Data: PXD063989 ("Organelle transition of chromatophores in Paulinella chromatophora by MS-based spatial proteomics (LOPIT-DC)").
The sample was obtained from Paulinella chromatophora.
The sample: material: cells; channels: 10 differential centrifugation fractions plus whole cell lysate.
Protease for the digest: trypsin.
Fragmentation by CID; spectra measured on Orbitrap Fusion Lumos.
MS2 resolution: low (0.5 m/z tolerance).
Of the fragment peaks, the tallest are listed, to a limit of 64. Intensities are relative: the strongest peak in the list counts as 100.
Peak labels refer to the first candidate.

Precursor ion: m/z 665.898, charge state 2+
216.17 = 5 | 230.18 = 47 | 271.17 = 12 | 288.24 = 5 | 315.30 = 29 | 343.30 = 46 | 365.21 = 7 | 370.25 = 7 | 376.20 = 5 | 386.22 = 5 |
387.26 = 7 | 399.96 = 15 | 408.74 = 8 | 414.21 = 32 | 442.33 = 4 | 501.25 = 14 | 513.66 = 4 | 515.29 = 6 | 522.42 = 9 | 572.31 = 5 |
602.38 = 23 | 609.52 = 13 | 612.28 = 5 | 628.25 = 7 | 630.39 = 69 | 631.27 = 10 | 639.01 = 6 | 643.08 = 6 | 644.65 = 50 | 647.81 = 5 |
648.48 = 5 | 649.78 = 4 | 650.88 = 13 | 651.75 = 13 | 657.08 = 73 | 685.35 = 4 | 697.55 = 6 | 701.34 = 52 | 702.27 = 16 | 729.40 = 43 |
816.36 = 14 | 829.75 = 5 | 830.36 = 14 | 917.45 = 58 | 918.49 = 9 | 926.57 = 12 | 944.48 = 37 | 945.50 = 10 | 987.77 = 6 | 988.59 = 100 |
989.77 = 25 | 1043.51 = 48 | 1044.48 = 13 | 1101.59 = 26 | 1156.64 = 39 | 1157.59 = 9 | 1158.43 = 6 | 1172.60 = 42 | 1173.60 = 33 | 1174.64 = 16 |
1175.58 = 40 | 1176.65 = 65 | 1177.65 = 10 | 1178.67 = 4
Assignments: y2 +LR (288.24); y3 +V (387.26); y4 +Q (515.29); y6 +VS (701.34); y7 +E (830.36); y8 +S (917.45); y9 +A (988.59); b1 +(+229.16)-L (343.30); b2 +A (414.21); b3 +S (501.25); b4 +E (630.39); b5 +V (729.40); b6 +S (816.36); b7 +Q (944.48); b8 +V (1043.51); b9 +L (1156.64); y2-NH3 (271.17); y3-NH3 (370.25); b4-H2O (612.28); b7-H2O (926.57); a1 (315.30); a2 (386.22); y5 or a4 (602.38); precursor-H2O²⁺ (657.08); b4 iso1 (631.27); y6 iso1 (702.27); y8 iso1 (918.49); b7 iso1 (945.50); y9 iso1 (989.77); b8 iso1 (1044.48); b9 iso1 (1157.59)
Ranked matches:
  (+229.16)-LASEVSQVLR (very strong, 99%)
Elemental formula: C55[13C]4H104N15[15N]O18 | Monoisotopic mass: 1329.7819 Da | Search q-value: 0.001 | Neutral mass: 1329.781 Da | Residues the ladder does not order: none